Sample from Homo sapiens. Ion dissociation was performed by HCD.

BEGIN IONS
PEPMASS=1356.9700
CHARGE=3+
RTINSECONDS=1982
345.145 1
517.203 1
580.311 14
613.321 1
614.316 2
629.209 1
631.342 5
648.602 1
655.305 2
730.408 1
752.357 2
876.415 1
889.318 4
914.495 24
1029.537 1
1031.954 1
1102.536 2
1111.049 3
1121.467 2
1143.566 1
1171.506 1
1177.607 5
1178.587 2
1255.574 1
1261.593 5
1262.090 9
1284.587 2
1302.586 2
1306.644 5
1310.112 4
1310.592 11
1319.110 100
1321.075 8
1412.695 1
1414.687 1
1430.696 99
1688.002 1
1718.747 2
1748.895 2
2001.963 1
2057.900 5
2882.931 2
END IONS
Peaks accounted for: DQT internal = 345.145, y5 = 580.311, y7 = 752.357, y20-NH3++ = 1102.536, y20++ = 1111.049, y11 = 1177.607, y23++ = 1261.593, y23++ isotope = 1262.090, y12 = 1306.644, y24-H2O++ = 1310.112, y24-NH3++ = 1310.592, y24++ = 1319.110, y16 = 1748.895
Top candidate: (carb)-YPTEITLTWQRDGEDQTQDTELVETRPAGDGTFQK, probability 60%